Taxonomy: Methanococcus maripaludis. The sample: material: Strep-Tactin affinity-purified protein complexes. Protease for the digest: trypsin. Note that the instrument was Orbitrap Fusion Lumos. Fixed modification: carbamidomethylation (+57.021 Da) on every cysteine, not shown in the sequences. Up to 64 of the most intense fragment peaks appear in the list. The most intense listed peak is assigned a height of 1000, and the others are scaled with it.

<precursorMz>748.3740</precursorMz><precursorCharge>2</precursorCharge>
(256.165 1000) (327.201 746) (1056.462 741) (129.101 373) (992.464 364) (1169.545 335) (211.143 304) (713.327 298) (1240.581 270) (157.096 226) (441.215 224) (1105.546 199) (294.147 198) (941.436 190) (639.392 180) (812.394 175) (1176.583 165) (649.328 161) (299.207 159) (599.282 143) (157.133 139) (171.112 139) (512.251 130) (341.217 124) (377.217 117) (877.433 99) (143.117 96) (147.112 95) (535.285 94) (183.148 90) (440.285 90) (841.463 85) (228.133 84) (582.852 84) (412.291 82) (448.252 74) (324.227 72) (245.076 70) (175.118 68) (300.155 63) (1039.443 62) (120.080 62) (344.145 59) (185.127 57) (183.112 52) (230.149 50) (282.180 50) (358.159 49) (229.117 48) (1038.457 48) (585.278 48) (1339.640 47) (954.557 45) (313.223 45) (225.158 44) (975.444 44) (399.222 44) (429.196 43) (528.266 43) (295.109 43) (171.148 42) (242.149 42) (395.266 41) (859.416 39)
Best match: GVVAIDEVNSAFM[+15.9949]K [high, 99%]
PTMs: oxidation on M13
Chemical formula: C65H106N16O22S
Calculated mass: 1494.7388 Da
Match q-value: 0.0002
Residues whose order the peaks leave open: G1-V2
Identified fragments: 147.112 = y1 | 294.147 = y2 | 441.215 = y3 | 512.251 = y4 | 599.282 = y5 | 713.327 = y6 | 812.394 = y7 | 941.436 = y8 | 1056.462 = y9 | 1169.545 = y10 | 585.278 = y10^2+ | 1240.581 = y11 | 1339.640 = y12 | 157.096 = b2 | 256.165 = b3 | 327.201 = b4 | 440.285 = b5 | 230.149 = y2-CH4SO | 377.217 = y3-CH4SO | 448.252 = y4-CH4SO | 535.285 = y5-CH4SO | 649.328 = y6-CH4SO | 877.433 = y8-CH4SO | 992.464 = y9-CH4SO | 1038.457 = y9-H2O | 1039.443 = y9-NH3 | 1105.546 = y10-CH4SO | 1176.583 = y11-CH4SO | 129.101 = a2 | 299.207 = a4 | 412.291 = a5 | 143.117 = int VA-CO | 157.133 = int AI-CO | 171.112 = int VA | 185.127 = int AI | 229.117 = int ID | 245.076 = int DE | 295.109 = int FM[+15.9949] | 300.155 = int AID | 344.145 = int DEV | 358.159 = int IDE | 399.222 = int VAID | 429.196 = int AIDE | 120.080 = F immonium